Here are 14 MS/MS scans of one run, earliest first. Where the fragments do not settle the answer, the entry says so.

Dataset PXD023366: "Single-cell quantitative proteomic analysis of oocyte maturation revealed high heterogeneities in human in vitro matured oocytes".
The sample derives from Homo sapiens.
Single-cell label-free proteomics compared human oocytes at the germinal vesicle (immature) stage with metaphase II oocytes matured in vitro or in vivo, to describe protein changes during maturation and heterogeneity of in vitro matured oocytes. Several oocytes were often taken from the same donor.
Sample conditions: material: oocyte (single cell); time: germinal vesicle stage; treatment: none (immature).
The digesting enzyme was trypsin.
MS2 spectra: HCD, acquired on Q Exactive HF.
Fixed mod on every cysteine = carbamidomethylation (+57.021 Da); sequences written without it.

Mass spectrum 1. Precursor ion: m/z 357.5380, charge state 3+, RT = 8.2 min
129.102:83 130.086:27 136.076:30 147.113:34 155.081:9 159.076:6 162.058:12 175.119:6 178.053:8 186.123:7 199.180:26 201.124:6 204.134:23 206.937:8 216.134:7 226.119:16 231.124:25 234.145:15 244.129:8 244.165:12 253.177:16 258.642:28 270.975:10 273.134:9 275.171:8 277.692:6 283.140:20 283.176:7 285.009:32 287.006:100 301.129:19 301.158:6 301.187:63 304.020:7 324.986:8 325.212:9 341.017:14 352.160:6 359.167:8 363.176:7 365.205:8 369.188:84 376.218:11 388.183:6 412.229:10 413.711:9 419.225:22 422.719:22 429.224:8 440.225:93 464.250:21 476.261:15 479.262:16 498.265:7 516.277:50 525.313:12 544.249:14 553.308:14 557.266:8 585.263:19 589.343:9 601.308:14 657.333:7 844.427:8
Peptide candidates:
#1 LLDKHYPGK (prob. 0.99)
Error: +0.1 ppm; Protein match: NACHT, LRR and PYD domains-containing protein 9 (NLRP9, Q7RTR0)
Peak assignments: 129.102 (y1-18) | 130.086 (y1-17) | 136.076 (Y immonium) | 147.113 (y1) | 186.123 (y2-18) | 199.180 (a2) | 204.134 (y2) | 283.176 (y3-18) | 301.158 (y5^2+) | 301.187 (y3) | 365.205 (y6^2+) | 413.711 (y7-18^2+) | 422.719 (y7^2+) | 429.224 (internal-KHY) | 464.250 (y4) | 479.262 (y8^2+) | 544.249 (internal-DKHY) | 589.343 (b5-18) | 601.308 (y5) | 844.427 (y7)
Probable co-eluting peptide: SDRPELTGAK, charge 3, m/z 358.52; its peaks: 275.171 (y3) | 359.167 (b3) | 376.218 (y4) | 585.263 (b5)

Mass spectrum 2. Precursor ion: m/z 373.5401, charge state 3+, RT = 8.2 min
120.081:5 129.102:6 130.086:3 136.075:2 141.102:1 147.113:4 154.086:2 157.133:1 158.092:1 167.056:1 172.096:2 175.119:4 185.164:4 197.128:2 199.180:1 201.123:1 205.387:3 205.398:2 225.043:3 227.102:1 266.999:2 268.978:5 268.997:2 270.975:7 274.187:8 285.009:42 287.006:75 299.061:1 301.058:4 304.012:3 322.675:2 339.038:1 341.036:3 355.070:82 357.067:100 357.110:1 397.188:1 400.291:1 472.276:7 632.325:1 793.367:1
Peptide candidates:
#1 LVIADTGHHR (prob. 0.45)
Peak assignments: 158.092 (y1-17) | 175.119 (y1) | 185.164 (a2) | 397.188 (y7^2+) | 793.367 (y7)

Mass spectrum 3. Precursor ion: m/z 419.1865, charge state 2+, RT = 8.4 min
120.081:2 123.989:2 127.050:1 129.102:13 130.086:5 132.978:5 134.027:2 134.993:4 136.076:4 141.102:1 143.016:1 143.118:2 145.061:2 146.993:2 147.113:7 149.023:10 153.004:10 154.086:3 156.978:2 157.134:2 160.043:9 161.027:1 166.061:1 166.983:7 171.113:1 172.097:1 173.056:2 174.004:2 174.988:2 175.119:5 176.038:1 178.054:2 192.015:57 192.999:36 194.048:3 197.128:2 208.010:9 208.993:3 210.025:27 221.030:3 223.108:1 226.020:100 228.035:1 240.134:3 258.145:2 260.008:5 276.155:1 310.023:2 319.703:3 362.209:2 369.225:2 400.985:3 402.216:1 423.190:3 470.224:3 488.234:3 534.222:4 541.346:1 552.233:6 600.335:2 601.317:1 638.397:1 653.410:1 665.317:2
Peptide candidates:
#1 DGLEM[Oxidation]EK (prob. 0.90)
Error: -0.2 ppm; Protein match: Translationally-controlled tumor protein (TPT1, P13693)
Peak assignments: 129.102 (y1-18) | 130.086 (y1-17) | 145.061 (a2) | 147.113 (y1) | 173.056 (b2) | 258.145 (a3) | 276.155 (y2) | 423.190 (y3) | 488.234 (y4-64) | 534.222 (y4-18) | 552.233 (y4) | 601.317 (y5-64) | 665.317 (y5)

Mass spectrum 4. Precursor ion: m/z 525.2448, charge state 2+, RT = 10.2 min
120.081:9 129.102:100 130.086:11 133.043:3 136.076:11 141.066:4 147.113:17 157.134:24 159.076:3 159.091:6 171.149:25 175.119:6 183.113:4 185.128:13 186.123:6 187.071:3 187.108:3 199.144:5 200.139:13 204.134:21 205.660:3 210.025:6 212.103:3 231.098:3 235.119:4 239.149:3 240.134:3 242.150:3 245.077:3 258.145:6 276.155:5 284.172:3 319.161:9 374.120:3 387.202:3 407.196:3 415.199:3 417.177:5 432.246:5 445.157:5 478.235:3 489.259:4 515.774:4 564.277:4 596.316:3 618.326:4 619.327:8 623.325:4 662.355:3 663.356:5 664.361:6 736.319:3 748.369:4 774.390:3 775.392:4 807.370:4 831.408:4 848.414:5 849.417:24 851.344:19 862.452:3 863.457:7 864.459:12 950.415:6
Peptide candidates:
#1 VVDEEAMEK (prob. 0.99)
Error: +0.4 ppm
Peak assignments: 129.102 (y1-18) | 130.086 (y1-17) | 147.113 (y1) | 171.149 (a2) | 199.144 (b2) | 258.145 (y2-18) | 276.155 (y2) | 374.120 (internal-DEE) | 407.196 (y3) | 445.157 (internal-DEEA) | 478.235 (y4) | 736.319 (y6) | 851.344 (y7) | 950.415 (y8)

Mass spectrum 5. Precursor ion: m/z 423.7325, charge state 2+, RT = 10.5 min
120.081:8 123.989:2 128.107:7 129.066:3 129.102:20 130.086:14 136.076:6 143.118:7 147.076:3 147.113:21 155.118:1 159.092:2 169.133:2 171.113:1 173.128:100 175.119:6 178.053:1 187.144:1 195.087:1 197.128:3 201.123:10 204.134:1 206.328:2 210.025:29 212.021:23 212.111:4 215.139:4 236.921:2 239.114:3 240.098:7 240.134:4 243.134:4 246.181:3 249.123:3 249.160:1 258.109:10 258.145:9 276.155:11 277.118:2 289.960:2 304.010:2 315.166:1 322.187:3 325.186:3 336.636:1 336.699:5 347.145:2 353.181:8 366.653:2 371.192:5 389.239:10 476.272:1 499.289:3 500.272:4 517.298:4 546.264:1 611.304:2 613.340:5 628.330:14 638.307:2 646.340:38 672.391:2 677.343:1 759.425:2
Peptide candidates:
#1 SIEQLEK (prob. 0.90)
Error: +1.2 ppm
Peak assignments: 129.102 (y1-18) | 130.086 (y1-17) | 147.113 (y1) | 173.128 (a2) | 201.123 (b2) | 215.139 (internal-IE-28) | 240.098 (internal-EQ-18) | 243.134 (internal-IE) | 258.109 (internal-EQ) | 258.145 (y2-18) | 276.155 (y2) | 353.181 (internal-IEQ-18) | 371.192 (internal-IEQ) | 389.239 (y3) | 499.289 (y4-18) | 500.272 (y4-17) | 517.298 (y4) | 628.330 (y5-18) | 646.340 (y5) | 759.425 (y6)

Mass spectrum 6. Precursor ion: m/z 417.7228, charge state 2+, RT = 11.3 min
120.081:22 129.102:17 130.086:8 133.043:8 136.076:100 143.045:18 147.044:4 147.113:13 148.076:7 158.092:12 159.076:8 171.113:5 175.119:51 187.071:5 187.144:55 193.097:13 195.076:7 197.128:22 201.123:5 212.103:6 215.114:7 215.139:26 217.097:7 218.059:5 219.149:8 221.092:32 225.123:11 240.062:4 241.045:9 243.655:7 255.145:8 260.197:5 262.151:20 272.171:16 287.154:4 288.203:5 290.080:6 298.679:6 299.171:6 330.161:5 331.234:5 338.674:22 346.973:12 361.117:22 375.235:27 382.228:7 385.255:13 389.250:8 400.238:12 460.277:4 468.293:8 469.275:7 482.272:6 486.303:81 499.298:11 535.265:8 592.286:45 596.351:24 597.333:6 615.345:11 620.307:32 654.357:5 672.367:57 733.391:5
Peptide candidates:
#1 TLCEALK (prob. 0.99)
Error: -0.8 ppm; Protein match: NACHT, LRR and PYD domains-containing protein 4 (NLRP4, Q96MN2)
Peak assignments: 129.102 (y1-18) | 130.086 (y1-17) | 133.043 (C(cam) immonium) | 147.113 (y1) | 187.144 (a2) | 197.128 (b2-18) | 215.139 (b2) | 260.197 (y2) | 331.234 (y3) | 460.277 (y4) | 620.307 (y5) | 733.391 (y6)

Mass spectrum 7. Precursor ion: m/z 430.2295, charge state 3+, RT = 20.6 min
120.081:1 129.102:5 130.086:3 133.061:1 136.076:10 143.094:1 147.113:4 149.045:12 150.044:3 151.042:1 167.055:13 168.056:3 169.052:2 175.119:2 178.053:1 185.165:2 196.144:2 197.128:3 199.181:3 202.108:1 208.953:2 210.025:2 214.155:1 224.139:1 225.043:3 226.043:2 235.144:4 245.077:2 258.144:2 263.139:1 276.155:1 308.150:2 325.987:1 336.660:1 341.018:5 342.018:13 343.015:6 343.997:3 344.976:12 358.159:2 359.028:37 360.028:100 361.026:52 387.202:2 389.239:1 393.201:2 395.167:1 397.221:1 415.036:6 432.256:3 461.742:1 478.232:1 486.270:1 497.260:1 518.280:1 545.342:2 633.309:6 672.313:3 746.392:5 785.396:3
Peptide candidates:
#1 QLYVLGHEAMK (prob. 0.90)
Error: +1.6 ppm; Protein match: Ubiquitin-like modifier-activating enzyme 1 (UBA1, P22314)
Peak assignments: 129.102 (y1-18) | 130.086 (y1-17) | 136.076 (Y immonium) | 147.113 (y1) | 214.155 (a2) | 224.139 (b2-18) | 308.150 (y5^2+) | 336.660 (y6^2+) | 387.202 (b3-18) | 393.201 (y7^2+) | 397.221 (b7-18^2+) | 461.742 (b8-18^2+) | 478.232 (y4) | 486.270 (b4-18) | 497.260 (b9-18^2+) | 672.313 (y6) | 785.396 (y7)

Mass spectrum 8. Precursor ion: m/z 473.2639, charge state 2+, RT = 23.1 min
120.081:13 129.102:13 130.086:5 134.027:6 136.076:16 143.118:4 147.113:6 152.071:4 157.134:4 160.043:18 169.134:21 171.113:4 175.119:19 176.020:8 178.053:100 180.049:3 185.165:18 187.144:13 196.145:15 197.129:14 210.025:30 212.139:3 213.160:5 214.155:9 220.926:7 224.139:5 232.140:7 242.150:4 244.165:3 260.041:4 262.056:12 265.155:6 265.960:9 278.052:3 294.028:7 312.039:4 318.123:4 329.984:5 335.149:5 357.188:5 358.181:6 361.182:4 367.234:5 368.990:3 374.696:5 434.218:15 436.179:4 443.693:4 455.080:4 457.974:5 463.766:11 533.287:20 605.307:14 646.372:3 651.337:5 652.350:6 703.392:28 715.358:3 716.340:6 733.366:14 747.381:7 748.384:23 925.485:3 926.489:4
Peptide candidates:
#1 VLQMLEGR (prob. 0.90)
Error: +2.0 ppm; Protein match: LisH domain-containing protein ARMC9 (ARMC9, Q7Z3E5)
Peak assignments: 175.119 (y1) | 185.165 (a2) | 213.160 (b2) | 232.140 (y2) | 358.181 (y6-18^2+) | 361.182 (y3) | 605.307 (y5) | 715.358 (y6-18) | 716.340 (y6-17) | 733.366 (y6)

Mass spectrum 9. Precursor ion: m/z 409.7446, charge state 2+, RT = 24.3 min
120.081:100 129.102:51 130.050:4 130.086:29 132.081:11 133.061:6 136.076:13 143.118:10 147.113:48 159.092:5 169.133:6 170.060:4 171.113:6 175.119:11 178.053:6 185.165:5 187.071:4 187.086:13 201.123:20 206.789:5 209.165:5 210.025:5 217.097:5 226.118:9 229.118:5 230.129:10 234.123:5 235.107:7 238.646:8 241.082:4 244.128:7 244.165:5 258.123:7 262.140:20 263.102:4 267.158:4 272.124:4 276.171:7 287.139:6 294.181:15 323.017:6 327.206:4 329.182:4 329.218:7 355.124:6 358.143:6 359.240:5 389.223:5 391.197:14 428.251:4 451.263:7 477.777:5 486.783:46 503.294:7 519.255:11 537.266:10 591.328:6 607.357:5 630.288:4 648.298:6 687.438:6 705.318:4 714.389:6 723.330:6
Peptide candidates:
#1 KDIAMLK (prob. 0.45)
#2 DKALKDK via the M+1 peak (prob. 0.10)
More than one sequence is compatible with the scan.
Peak assignments (first sequence): 129.102 (y1-18) | 130.086 (y1-17) | 147.113 (y1) | 226.118 (b2-18) | 244.128 (b2) | 329.218 (a3) | 428.251 (b4)

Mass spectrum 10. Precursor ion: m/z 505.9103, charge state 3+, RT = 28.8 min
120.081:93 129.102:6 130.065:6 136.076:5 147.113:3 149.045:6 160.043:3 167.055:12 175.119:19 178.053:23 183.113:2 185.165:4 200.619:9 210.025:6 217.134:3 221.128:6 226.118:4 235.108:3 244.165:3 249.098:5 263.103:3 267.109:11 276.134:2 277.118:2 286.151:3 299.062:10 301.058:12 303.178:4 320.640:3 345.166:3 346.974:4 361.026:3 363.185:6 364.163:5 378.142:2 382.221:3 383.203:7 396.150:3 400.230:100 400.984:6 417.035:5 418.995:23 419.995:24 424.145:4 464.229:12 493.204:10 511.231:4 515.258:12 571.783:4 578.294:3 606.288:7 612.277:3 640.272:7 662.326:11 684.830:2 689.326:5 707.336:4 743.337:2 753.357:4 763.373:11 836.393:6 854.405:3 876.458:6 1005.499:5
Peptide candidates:
#1 FPEHELTFDPQR (prob. 0.90)
Error: -4.2 ppm; Protein match: Hypoxia up-regulated protein 1 (HYOU1, Q9Y4L1)
Peak assignments: 120.081 (F immonium) | 175.119 (y1) | 200.619 (y3^2+) | 217.134 (a2) | 226.118 (internal-PQ) | 235.108 (internal-FD-28) | 249.098 (internal-EH-18) | 263.103 (internal-FD) | 267.109 (internal-EH) | 286.151 (y2-17) | 303.178 (y2) | 320.640 (b5^2+) | 364.163 (internal-PEH) | 378.142 (internal-EHE-18) | 382.221 (y3-18) | 383.203 (y3-17) | 396.150 (internal-EHE) | 400.230 (y3) | 493.204 (internal-PEHE) | 511.231 (b4) | 515.258 (y4) | 571.783 (y9^2+) | 606.288 (internal-PEHEL) | 612.277 (a5) | 640.272 (b5) | 662.326 (y5) | 684.830 (y11^2+) | 707.336 (internal-PEHELT) | 753.357 (b6) | 763.373 (y6) | 836.393 (b7-18) | 854.405 (b7) | 876.458 (y7) | 1005.499 (y8)

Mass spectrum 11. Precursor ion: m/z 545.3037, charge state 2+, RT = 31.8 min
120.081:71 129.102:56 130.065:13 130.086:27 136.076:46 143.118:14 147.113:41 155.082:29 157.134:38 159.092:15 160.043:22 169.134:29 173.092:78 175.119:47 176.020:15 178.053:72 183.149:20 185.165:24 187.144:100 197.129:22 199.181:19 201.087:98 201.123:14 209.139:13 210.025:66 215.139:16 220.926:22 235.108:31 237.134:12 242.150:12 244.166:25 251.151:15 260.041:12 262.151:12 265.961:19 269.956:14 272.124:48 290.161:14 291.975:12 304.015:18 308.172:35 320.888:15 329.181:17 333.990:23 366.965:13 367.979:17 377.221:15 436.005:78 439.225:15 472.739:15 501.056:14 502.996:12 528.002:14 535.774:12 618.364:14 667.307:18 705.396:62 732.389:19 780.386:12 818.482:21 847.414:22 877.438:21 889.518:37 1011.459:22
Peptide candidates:
#1 AEAISLQMVK (prob. 0.99)
Error: +2.6 ppm; Protein match: TBC1 domain family member 15 (TBC1D15, Q8TC07)
Peak assignments: 129.102 (y1-18) | 130.086 (y1-17) | 147.113 (y1) | 173.092 (a2) | 201.087 (b2) | 272.124 (b3) | 329.181 (internal-SLQ) | 377.221 (y3) | 618.364 (y5) | 705.396 (y6) | 818.482 (y7) | 889.518 (y8)

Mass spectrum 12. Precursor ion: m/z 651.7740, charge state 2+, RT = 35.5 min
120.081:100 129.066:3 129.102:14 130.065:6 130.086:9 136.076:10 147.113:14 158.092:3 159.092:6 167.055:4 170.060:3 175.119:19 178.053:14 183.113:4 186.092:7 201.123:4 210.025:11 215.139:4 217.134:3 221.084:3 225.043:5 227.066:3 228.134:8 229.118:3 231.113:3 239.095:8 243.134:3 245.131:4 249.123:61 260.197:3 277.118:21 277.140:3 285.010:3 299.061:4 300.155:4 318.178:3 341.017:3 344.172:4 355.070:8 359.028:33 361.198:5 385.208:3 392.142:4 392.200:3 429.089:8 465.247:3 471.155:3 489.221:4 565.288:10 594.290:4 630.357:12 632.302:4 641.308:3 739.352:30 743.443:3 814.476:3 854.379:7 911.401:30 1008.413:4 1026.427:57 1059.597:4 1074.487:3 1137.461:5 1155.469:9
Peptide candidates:
#1 FEDGDSSGFWR (prob. 0.99)
Error: +1.7 ppm; Protein match: Probable ATP-dependent RNA helicase DDX4 (DDX4, Q9NQI0)
Peak assignments: 120.081 (F immonium) | 158.092 (y1-17) | 159.092 (W immonium) | 175.119 (y1) | 249.123 (a2) | 277.118 (b2) | 344.172 (y2-17) | 361.198 (y2) | 392.142 (b3) | 565.288 (y4) | 739.352 (y6) | 854.379 (y7) | 911.401 (y8) | 1008.413 (y9-18) | 1026.427 (y9) | 1137.461 (y10-18) | 1155.469 (y10)
Probable co-eluting peptide: GAVYSMVEFNGK, charge 2, m/z 651.31; its peaks: 129.066 (b2) | 147.113 (y1) | 228.134 (b3) | 318.178 (y3) | 465.247 (y4) | 594.290 (y5) | 1074.487 (y9)

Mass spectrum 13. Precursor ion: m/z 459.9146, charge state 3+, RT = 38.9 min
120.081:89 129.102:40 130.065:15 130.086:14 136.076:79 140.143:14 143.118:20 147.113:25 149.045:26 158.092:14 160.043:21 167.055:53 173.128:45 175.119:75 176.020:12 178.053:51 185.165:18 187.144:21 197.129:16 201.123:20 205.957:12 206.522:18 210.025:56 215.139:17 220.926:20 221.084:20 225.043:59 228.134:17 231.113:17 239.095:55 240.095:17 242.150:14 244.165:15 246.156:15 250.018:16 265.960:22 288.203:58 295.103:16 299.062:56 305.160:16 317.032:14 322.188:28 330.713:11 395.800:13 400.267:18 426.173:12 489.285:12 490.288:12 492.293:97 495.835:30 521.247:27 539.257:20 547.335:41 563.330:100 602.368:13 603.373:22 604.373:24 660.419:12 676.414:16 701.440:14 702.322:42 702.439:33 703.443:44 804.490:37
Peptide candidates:
#1 NSHSLYLAGIFR (prob. 0.99)
Error: +1.4 ppm; Protein match: Coatomer subunit gamma-2 (COPG2, Q9UBF2)
Peak assignments: 120.081 (F immonium) | 136.076 (Y immonium) | 158.092 (y1-17) | 175.119 (y1) | 242.150 (internal-LAG) | 305.160 (y2-17) | 322.188 (y2) | 426.173 (b4) | 492.293 (y4) | 521.247 (b5-18) | 539.257 (b5) | 563.330 (y5) | 676.414 (y6) | 702.322 (b6)

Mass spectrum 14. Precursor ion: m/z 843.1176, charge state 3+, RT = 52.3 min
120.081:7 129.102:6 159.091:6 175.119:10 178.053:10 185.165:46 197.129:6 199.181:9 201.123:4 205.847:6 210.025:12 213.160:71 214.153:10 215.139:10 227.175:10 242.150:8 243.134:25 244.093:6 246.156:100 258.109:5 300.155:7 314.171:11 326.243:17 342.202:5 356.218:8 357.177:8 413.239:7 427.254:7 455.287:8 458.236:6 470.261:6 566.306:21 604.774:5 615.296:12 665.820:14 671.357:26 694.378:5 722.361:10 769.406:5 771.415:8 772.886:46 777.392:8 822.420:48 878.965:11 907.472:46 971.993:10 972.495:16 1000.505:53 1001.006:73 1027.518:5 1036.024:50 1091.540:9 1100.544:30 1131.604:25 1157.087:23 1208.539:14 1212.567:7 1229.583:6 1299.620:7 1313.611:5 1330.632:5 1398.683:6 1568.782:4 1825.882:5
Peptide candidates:
#1 QILENLSTSPLAEPPHFVEHIR (prob. 0.60)
Peak assignments: 120.081 (F immonium) | 175.119 (y1) | 214.153 (a2) | 242.150 (b2) | 566.306 (y9^2+) | 694.378 (b6-17) | 771.415 (y13^2+) | 1131.604 (y9)